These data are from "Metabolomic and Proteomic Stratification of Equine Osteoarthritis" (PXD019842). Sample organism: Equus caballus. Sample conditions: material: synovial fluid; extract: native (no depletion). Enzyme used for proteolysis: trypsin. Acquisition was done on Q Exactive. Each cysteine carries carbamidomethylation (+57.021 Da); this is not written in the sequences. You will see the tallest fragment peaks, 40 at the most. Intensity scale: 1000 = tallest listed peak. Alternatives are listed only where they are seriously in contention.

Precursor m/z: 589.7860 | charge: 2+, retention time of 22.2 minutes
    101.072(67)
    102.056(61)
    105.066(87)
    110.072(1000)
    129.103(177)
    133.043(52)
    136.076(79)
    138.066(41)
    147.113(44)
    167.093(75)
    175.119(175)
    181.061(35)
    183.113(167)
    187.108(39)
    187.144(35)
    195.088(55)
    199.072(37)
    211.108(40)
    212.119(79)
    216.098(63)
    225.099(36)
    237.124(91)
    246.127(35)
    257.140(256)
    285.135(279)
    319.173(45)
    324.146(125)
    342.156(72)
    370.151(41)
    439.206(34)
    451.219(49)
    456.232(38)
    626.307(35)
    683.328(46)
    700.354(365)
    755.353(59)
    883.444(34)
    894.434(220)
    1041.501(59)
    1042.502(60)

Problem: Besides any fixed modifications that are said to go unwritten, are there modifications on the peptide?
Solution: No modifications to list.

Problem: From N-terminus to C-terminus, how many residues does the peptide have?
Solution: Residues: 10.

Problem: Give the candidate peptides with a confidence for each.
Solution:
1) HFGHPFHSGR 99%

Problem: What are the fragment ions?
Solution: 110.072 (imm(H)), 167.093 (internal GH-CO), 175.119 (y1), 195.088 (internal GH), 225.099 (internal HS), 257.140 (a2), 285.135 (b2), 319.173 (y3), 324.146 (b3-H2O), 342.156 (b3), 439.206 (y4-NH3), 456.232 (y4), 683.328 (y6-NH3), 700.354 (y6), 894.434 (y8), 1041.501 (y9), 1042.502 (y9 isotope)

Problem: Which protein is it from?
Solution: Histidine-rich glycoprotein (hrg, A0A915VF08), residues 261 to 270.